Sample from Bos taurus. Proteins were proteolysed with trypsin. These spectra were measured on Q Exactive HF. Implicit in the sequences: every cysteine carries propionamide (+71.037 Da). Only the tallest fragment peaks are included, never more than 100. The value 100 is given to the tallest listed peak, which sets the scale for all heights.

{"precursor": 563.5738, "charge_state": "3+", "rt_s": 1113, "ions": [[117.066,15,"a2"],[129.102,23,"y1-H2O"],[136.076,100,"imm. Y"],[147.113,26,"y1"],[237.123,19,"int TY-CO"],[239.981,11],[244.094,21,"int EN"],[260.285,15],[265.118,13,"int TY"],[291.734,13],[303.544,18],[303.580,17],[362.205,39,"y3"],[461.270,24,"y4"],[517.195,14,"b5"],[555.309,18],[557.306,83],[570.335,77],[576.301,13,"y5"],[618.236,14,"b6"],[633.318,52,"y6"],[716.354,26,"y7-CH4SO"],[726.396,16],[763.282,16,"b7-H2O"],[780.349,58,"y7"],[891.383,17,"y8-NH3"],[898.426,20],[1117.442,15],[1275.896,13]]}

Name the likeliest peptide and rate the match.
SGENETYQM(+15.99)GDVSQK (prob. 0.99)

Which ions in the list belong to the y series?
y1, y3, y4, y5, y6 and y7.

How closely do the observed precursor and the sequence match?
The theoretical value, m/z 563.5738, yields a relative error of 0.0 ppm.

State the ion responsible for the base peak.
At m/z 136.076: imm. Y, corresponding to the immonium ion of tyrosine.

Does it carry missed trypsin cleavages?
The peptide contains none.